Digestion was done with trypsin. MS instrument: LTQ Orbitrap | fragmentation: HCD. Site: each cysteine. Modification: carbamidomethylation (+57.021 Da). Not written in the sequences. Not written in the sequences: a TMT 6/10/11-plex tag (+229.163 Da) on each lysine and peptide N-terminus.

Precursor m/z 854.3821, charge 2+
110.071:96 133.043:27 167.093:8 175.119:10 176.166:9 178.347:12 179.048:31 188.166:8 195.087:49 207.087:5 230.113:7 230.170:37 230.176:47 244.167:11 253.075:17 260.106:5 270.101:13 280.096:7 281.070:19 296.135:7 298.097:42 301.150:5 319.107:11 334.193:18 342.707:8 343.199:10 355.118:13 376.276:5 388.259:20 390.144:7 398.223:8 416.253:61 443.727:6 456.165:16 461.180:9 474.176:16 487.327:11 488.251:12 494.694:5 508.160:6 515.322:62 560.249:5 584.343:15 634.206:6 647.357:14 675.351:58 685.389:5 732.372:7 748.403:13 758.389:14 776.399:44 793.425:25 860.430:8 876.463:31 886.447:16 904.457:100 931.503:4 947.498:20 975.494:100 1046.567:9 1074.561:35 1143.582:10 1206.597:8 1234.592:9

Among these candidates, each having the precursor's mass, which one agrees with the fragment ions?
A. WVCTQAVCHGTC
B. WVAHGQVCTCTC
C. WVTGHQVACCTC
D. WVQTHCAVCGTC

The peptide is WVCTQAVCHGTC (A).

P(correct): 99%
Peak labels: imm. H (110.071); imm. C(cam) (133.043); internal-HG-CO (167.093); y(1) (179.048); internal-HG (195.087); internal-TQ (230.113); tag ion (230.170); internal-VC (260.106); internal-CH-CO (270.101); y(2) (280.096); internal-HGT (296.135); internal-CH (298.097); internal-TQA (301.150); y(3)-H2O (319.107); internal-CHG (355.118); a(1) (388.259); internal-CTQ (390.144); b(1) (416.253); y(4)-H2O (456.165); internal-CTQA (461.180); y(4) (474.176); a(2) (487.327); b(2) (515.322); y(5) (634.206); a(3) (647.357); b(3) (675.351); a(4) (748.403); b(4)-H2O (758.389); b(4) (776.399); a(5) (876.463); b(5)-H2O (886.447); b(5) (904.457); a(6) (947.498); b(6) (975.494); a(7) (1046.567); b(7) (1074.561); a(8) (1206.597); b(8) (1234.592)